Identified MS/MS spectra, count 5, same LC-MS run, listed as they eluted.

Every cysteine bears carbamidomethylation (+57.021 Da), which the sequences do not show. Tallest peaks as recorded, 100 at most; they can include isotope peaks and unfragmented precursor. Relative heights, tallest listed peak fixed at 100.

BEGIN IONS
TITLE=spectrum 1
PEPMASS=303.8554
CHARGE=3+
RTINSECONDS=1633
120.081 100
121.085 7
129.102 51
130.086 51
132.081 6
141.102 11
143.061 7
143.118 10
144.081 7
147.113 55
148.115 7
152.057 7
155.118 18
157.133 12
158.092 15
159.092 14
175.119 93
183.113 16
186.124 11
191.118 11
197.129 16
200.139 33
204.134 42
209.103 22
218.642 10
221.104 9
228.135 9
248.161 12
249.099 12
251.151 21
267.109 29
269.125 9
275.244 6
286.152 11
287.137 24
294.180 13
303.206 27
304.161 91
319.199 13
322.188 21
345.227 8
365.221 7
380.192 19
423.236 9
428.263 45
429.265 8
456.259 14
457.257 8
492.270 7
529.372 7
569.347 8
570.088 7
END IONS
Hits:
1. INILHATK - secure
Ions assigned:
- 129.102: y1-H2O
- 130.086: y1-NH3
- 147.113: y1
- 148.115: y1 13C
- 200.139: a2
- 228.135: b2
- 248.161: y2
- 319.199: y3
- 322.188: internal LHA
- 423.236: internal LHAT
- 456.259: y4
- 457.257: y4 13C
- 569.347: y5

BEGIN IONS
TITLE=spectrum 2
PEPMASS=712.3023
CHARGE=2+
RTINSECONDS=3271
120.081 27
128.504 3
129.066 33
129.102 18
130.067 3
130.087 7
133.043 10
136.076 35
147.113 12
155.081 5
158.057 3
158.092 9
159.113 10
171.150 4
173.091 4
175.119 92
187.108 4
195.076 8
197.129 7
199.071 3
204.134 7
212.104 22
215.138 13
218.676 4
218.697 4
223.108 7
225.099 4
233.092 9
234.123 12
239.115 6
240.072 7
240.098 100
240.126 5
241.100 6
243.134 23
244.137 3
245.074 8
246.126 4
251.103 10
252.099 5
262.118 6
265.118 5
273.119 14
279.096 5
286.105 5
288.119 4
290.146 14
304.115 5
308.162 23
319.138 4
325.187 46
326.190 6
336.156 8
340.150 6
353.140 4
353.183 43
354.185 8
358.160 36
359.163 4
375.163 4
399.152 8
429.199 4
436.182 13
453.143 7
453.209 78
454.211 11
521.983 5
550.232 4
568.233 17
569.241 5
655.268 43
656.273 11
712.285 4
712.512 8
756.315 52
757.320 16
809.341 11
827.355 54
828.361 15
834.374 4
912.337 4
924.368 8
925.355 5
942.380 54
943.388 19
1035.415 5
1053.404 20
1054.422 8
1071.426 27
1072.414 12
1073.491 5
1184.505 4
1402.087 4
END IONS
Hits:
1. [-17.0265]-QQIEDATSDYDR - secure
Ions assigned:
- 136.076: imm. Y
- 155.081: internal AT-H2O
- 158.092: y1-NH3
- 173.091: internal AT
- 175.119: y1
- 212.104: a2
- 215.138: internal IE-CO
- 240.098: b2
- 241.100: b2 13C
- 243.134: internal IE
- 244.137: internal IE 13C
- 251.103: internal DY-CO
- 273.119: y2-NH3
- 279.096: internal DY
- 286.105: internal TSD-H2O
- 288.119: internal DAT
- 290.146: y2
- 304.115: internal TSD
- 325.187: a3
- 326.190: a3 13C
- 336.156: b3-NH3
- 340.150: internal IED-H2O
- 353.183: b3
- 354.185: b3 13C
- 358.160: internal IED
- 359.163: internal IED 13C
- 429.199: internal IEDA
- 436.182: y3-NH3
- 453.209: y3
- 454.211: y3 13C
- 568.233: y4
- 569.241: y4 13C
- 655.268: y5
- 656.273: y5 13C
- 756.315: y6
- 757.320: y6 13C
- 809.341: y7-H2O
- 827.355: y7
- 828.361: y7 13C
- 924.368: y8-H2O
- 925.355: y8-NH3
- 942.380: y8
- 943.388: y8 13C
- 1053.404: y9-H2O
- 1071.426: y9
- 1184.505: y10

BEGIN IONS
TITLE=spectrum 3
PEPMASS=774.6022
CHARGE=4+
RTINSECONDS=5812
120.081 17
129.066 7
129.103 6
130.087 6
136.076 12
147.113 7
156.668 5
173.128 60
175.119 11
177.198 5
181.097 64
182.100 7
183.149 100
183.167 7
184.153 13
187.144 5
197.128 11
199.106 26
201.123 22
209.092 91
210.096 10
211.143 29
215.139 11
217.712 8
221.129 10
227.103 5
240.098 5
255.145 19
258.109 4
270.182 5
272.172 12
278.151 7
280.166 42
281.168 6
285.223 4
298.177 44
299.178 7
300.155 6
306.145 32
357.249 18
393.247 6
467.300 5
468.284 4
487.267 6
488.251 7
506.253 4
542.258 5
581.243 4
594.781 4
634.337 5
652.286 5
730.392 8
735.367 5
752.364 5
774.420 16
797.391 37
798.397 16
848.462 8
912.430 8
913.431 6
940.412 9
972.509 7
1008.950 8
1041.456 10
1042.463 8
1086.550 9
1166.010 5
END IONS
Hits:
1. EPPLSIEGAADHWNHREDEDYFSQPR - probable
Ions assigned:
- 120.081: imm. F
- 136.076: imm. Y
- 175.119: y1
- 199.106: a2
- 209.092: b2-H2O
- 210.096: b2-H2O 13C
- 227.103: b2
- 240.098: internal EGA-H2O
- 255.145: y2-NH3
- 258.109: internal EGA
- 272.172: y2
- 280.166: internal PLS-H2O
- 281.168: internal PLS-H2O 13C
- 298.177: internal PLS
- 299.178: internal PLS 13C
- 300.155: internal IEG
- 306.145: b3-H2O
- 487.267: y4
- 506.253: b5-H2O
- 634.337: y5
- 797.391: y6
- 798.397: y6 13C
- 912.430: y7
- 913.431: y7 13C
- 1041.456: y8
- 1042.463: y8 13C

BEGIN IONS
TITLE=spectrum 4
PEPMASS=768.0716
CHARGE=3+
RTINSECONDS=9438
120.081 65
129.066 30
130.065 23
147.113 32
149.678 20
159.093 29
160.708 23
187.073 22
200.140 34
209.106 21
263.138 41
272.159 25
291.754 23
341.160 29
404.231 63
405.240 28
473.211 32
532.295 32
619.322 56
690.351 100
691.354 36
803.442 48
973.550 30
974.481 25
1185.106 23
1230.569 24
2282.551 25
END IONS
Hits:
1. AGETFLFHAAAGGVGLIASQWAK - probable
Ions assigned:
- 120.081: imm. F
- 129.066: b2
- 147.113: y1
- 159.093: imm. W
- 187.073: internal GE
- 200.140: y2-H2O
- 209.106: internal HA
- 272.159: internal IAS
- 404.231: y3
- 532.295: y4
- 619.322: y5
- 690.351: y6
- 691.354: y6 13C
- 803.442: y7
- 973.550: y9
- 974.481: b9

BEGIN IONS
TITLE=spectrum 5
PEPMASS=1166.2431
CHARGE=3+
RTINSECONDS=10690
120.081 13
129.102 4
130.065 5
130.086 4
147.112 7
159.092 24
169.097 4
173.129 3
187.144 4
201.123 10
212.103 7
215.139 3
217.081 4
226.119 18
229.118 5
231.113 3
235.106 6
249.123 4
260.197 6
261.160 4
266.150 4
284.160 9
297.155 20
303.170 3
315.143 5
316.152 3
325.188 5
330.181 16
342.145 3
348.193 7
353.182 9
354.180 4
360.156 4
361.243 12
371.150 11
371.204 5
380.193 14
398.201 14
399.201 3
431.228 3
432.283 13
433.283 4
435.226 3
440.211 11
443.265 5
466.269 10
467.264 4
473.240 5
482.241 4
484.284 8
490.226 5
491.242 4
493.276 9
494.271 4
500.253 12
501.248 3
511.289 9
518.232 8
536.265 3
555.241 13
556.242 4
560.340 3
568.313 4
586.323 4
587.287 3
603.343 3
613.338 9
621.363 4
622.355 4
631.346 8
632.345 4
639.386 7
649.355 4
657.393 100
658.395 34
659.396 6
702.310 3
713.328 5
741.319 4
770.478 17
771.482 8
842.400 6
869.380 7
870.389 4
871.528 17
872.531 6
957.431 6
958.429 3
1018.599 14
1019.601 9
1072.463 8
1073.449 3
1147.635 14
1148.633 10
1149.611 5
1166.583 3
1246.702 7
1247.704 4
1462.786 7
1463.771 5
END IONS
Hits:
1. FSLSTLPASDFPNLDDWQSEVEFTLPQATLK - secure
Ions assigned:
- 120.081: imm. F
- 129.102: y1-H2O
- 130.086: y1-NH3
- 147.112: y1
- 159.092: imm. W
- 169.097: internal PA
- 173.129: internal SL-CO
- 187.144: internal TL-CO
- 201.123: internal SL
- 212.103: internal PN
- 215.139: internal TL
- 217.081: internal SE
- 226.119: internal PQ
- 229.118: internal LD
- 231.113: internal FT-H2O
- 235.106: b2
- 249.123: internal FT
- 260.197: y2
- 297.155: internal PQA
- 315.143: internal WQ
- 316.152: internal SEV
- 325.188: internal PNL
- 330.181: b3-H2O
- 348.193: b3
- 360.156: internal DFP
- 361.243: y3
- 398.201: internal PQAT
- 399.201: internal PQAT 13C
- 432.283: y4
- 433.283: y4 13C
- 435.226: b4
- 440.211: internal PNLD
- 511.289: internal PQATL
- 536.265: b5
- 555.241: internal PNLDD
- 556.242: internal PNLDD 13C
- 560.340: y5
- 621.363: a6
- 631.346: b6-H2O
- 632.345: b6-H2O 13C
- 639.386: y6-H2O
- 649.355: b6
- 657.393: y6
- 658.395: y6 13C
- 659.396: y6 13C2
- 741.319: internal PNLDDW
- 770.478: y7
- 771.482: y7 13C
- 871.528: y8
- 872.531: y8 13C
- 1018.599: y9
- 1019.601: y9 13C
- 1147.635: y10
- 1148.633: y10 13C
- 1246.702: y11
- 1247.704: y11 13C
- 1462.786: y13

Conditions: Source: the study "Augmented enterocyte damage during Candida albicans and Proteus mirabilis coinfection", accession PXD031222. The study's record names Candida albicans and Proteus mirabilis HI4320. Experimental condition: strain: HI4320; medium: KBM cell culture medium; treatment: none (unconditioned medium); time: 5 h. Proteins were cut into peptides with trypsin. Instrument = Q Exactive HF.